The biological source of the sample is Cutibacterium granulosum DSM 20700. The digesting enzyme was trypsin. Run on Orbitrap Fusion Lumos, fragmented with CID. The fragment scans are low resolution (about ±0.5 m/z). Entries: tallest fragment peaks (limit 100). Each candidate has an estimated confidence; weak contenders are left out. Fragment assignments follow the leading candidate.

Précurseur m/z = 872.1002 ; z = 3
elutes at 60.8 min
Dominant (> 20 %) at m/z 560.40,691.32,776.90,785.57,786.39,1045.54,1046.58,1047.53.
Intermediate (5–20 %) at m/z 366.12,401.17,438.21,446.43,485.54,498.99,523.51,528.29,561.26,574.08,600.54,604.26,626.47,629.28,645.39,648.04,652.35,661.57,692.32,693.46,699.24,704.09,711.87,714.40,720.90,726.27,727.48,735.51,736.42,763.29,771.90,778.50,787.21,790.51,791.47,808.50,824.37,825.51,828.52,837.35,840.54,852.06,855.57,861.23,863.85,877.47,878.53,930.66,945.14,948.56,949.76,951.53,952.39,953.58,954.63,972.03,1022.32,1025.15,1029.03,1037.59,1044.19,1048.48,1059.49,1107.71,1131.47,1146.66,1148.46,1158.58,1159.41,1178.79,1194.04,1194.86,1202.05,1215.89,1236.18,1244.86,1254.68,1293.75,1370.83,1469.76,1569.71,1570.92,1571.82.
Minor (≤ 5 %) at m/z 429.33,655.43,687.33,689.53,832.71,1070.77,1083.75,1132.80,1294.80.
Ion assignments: [(446.43, "y4"), (560.40, "y6"), (691.32, "y7"), (877.47, "y9"), (948.56, "y10"), (1045.54, "y11"), (523.51, "y11^2"), (1146.66, "y12"), (574.08, "y12^2"), (1293.75, "y13"), (1044.19, "y21^2"), (1194.04, "y24^2"), (528.29, "b5"), (714.40, "b7"), (661.57, "b13^2"), (1569.71, "b15"), (785.57, "b15^2"), (953.58, "b19-H2O^2"), (790.51, "y8 or y16^2"), (561.26, "y6 iso1"), (692.32, "y7 iso1"), (1294.80, "y13 iso1")]
ID: VEAEVADLAHGTQFTPASVMGGADIK (confidence 99%)
PTMs: none; Precursor error: +1.6 ppm; Cleavages seen: 11 of 25